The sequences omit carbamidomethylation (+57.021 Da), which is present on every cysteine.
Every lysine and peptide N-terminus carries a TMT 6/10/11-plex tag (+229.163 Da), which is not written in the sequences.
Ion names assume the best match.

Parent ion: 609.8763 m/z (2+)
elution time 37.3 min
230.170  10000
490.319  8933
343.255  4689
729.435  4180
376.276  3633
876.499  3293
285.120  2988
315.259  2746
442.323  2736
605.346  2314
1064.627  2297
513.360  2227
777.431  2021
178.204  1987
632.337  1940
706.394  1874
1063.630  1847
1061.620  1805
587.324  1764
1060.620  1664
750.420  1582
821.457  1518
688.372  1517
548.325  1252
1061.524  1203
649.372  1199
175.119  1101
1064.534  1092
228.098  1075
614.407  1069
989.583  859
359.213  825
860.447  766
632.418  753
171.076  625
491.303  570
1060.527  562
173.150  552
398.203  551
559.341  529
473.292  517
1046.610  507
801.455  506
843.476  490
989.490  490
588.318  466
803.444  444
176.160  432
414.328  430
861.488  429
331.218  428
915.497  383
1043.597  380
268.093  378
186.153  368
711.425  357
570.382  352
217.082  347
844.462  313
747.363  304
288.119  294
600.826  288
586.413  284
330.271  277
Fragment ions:
m/z 376.276: y1
m/z 490.319: y2
m/z 605.346: y3
m/z 706.394: y4
m/z 777.431: y5
m/z 876.499: y6
m/z 343.255: b1
m/z 442.323: b2
m/z 513.360: b3
m/z 614.407: b4
m/z 729.435: b5
m/z 843.476: b6
m/z 473.292: y2-NH3
m/z 588.318: y3-NH3
m/z 711.425: b5-H2O
m/z 315.259: a1
m/z 414.328: a2
m/z 586.413: a4
m/z 217.082: TN(deam) internal
m/z 288.119: ATN(deam) internal
m/z 230.170: cleaved tag
Best candidate: IVATN(deam)NK
How sure: very high
Chemical formula: C48[13C]8H97N11[15N]2O16
Error: -0.4 ppm
Bond coverage: 6 of 6
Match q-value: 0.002
Protein: Thioredoxin reductase 1, cytoplasmic (Txnrd1, Q9JMH6)
Protein positions: 254-260
Protein's organism: Mus musculus
Observed mass: 1217.738 Da
Residues the ladder does not order: none

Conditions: Sample species: Mus musculus. Recorded for this sample: run type: fraction series; material: liver; genotype: Hlcs floxed; time: 24 h fasted; tmt mix: eGFP-injected control and iCre-injected Hlcs liver knockout; fraction: 6. The proteins were cleaved with trypsin. MS/MS on Orbitrap Fusion Lumos, fragmentation by HCD.